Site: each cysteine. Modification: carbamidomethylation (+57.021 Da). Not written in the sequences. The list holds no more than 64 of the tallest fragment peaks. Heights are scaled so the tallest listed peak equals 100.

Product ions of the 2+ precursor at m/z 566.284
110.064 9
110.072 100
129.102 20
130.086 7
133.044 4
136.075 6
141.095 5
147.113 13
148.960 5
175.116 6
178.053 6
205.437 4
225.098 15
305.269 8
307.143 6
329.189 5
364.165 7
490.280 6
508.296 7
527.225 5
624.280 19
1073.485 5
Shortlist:
1. HSIGLPYGCK [near certain]
Monoisotopic mass: 1130.5543 Da
Matched intensity: 78%
Bonds covered: 6 of 9
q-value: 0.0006
Protein match: 2-Polyprenylphenol hydroxylase (H16_A3024, Q0K7C2)
Position in protein: 29-38
Taxon: Cupriavidus necator
Neutral mass: 1130.553 Da
Matched peaks:
110.072 → Imm-H
129.102 → y1-H2O
624.280 → y5
225.098 → b2
147.113 → y1
364.165 → y3
130.086 → y1-NH3
136.075 → Imm-Y
490.280 → b5-H2O
307.143 → y2
527.225 → y4
133.044 → Imm-C(cam)

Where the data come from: Organism: Cupriavidus necator H16. Sample conditions: strain: Re2058/pCB113 (derived from H16); material: promoter pull-down eluate from crude protein extract; medium: mineral salts medium with canola oil and urea; treatment: promoter DNA pull-down. Digestion protease: trypsin. Instrument | Q Exactive HF. Charge deconvolution was applied to those fragments whose charge was readable.